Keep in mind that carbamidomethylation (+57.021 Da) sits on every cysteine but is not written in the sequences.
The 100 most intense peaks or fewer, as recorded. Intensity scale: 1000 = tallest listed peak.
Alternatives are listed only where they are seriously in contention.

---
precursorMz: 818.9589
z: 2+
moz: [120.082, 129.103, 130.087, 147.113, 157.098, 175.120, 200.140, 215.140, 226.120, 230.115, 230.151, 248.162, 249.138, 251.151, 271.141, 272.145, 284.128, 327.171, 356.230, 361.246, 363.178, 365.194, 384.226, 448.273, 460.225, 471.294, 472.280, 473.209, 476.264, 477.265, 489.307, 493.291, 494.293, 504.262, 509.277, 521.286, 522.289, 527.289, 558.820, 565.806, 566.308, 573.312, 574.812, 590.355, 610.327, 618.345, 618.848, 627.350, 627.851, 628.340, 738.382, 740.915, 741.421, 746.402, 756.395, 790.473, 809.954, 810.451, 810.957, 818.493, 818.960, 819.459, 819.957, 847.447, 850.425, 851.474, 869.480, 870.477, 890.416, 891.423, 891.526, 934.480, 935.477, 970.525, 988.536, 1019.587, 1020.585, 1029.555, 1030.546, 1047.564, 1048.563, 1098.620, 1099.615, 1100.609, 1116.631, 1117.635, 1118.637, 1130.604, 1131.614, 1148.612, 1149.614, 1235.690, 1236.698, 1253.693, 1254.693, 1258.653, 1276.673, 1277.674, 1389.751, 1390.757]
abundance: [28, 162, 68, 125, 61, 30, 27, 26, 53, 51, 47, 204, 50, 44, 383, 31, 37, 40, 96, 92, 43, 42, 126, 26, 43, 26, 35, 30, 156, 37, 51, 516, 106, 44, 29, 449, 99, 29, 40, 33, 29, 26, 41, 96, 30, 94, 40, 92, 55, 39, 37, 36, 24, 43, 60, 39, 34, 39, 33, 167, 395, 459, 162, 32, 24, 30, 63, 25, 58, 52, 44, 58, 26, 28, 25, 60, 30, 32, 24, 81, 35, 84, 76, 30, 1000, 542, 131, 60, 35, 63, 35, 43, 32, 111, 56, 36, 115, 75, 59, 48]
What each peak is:
ion	m/z
y1 +K	147.11
y2 +T	248.16
y3 +L	361.25
y4 +Q	489.31
y5 +T	590.36
y7 +SL	790.47
y8 +T	891.53
y9 +Q	1019.59
y10 +P	1116.63
y10²⁺	558.82
y11 +H	1253.69
y11²⁺	627.35
y13²⁺ +NL	740.92
b2 +GV	157.10
b3 +N	271.14
b4 +L	384.23
b5 +H	521.29
b6 +P	618.35
b7 +Q	746.40
b8 +T	847.45
b9 +S	934.48
b10 +L	1047.56
b11 +T	1148.61
b11²⁺	574.81
b12 +Q	1276.67
b13 +L	1389.75
y1-NH3	130.09
y2-H2O	230.15
y4-H2O	471.29
y4-NH3	472.28
y10-H2O	1098.62
y11-H2O	1235.69
b5-NH3	504.26
b7-NH3²⁺	365.19
b10-H2O	1029.56
b10-NH3	1030.55
b11-H2O	1130.60
b11-H2O²⁺	565.81
b12-H2O	1258.65
a2	129.10
a4	356.23
a5	493.29
prec-H2O²⁺	809.95
prec-NH3²⁺	810.45
prec²⁺	818.96
int. LT	215.14
int. PQ	226.12
int. QT	230.12
int. LH	251.15
int. PQT	327.17
int. HPQ	363.18
int. LHPQ	476.26
int. PQTSL	527.29
b3 iso1	272.15
int. LHPQ iso1	477.27
a5 iso1	494.29
b5 iso1	522.29
b11-H2O²⁺ iso1	566.31
y11²⁺ iso1	627.85
y13²⁺ iso1	741.42
prec-NH3²⁺ iso1	810.96
prec²⁺ iso1	819.46
prec²⁺ iso2	819.96
b9 iso1	935.48
y9 iso1	1020.59
b10 iso1	1048.56
y10-H2O iso1	1099.62
y10-H2O iso2	1100.61
y10 iso1	1117.64
y10 iso2	1118.64
b11-H2O iso1	1131.61
b11 iso1	1149.61
y11-H2O iso1	1236.70
y11 iso1	1254.69
b12 iso1	1277.67
b13 iso1	1390.76
Best match: GVNLHPQTSLTQLTK - 99%
Formula: C71H121N21O23
Matched intensity: 89%
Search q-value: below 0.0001

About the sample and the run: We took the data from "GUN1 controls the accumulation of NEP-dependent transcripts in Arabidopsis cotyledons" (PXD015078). Species of origin: Arabidopsis thaliana. Soluble protein extracts from 6-day-old seedlings grown on plates with or without the plastid translation inhibitor lincomycin were analysed by DDA proteomics to find chloroplast transit peptide fragments. Wild type and gun1 mutants were compared; the runs here are wild type (Col-0) only. Conditions of this sample: strain: Col-0; genotype: wild type; material: seedlings (cotyledons); treatment: lincomycin; time: 6 days after sowing; extract: soluble protein fraction. Digestion of the proteins employed trypsin. The mass spectrometer used for acquisition was Q Exactive.